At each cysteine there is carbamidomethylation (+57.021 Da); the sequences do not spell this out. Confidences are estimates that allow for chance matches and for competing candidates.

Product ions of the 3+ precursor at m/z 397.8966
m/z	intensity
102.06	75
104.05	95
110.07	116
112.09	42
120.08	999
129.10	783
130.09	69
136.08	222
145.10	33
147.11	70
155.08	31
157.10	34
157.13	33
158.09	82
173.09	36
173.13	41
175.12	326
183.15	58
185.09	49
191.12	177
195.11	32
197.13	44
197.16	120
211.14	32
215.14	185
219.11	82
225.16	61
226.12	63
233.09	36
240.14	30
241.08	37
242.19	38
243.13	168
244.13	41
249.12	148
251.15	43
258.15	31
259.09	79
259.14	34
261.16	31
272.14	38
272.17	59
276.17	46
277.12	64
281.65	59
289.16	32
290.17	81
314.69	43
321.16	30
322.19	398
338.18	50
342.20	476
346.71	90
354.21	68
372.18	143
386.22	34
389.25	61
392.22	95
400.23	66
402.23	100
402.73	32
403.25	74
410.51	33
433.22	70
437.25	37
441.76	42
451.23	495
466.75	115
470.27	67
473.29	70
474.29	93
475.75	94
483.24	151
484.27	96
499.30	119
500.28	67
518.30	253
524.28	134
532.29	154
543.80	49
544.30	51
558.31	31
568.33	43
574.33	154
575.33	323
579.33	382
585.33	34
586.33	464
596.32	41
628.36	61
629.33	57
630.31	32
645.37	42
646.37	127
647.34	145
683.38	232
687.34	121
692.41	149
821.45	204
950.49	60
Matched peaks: 175.12 -> y1, 322.19 -> y2, 451.23 -> y3, 226.12 -> y3++, 579.33 -> y4, 290.17 -> y4++, 692.41 -> y5, 346.71 -> y5++, 821.45 -> y6, 950.49 -> y7, 475.75 -> y7++, 532.29 -> y8++, 242.19 -> b2, 158.09 -> y1-NH3, 433.22 -> y3-H2O, 281.65 -> y4-NH3++, 466.75 -> y7-H2O++, 225.16 -> b2-NH3, 354.21 -> b3-NH3, 483.24 -> b4-NH3, 392.22 -> parent-NH3+++, 372.18 -> internal-LEE, 518.30 -> internal-IKEF, 102.06 -> imm E, 112.09 -> imm R-NH3, 120.08 -> imm F
Suggested sequence: KLEEIKEFR
Estimated probability: 0.99
Chemical formula: C54H90N14O16
Bond coverage: 8 of 8
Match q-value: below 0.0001

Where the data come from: Species of origin: Dreissena rostriformis bugensis. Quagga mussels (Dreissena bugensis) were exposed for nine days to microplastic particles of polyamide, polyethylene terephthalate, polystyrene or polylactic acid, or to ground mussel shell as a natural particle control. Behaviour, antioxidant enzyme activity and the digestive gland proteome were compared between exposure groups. Sample details: material: digestive gland. Protease for the digest: trypsin. The instrument used was Q Exactive HF-X.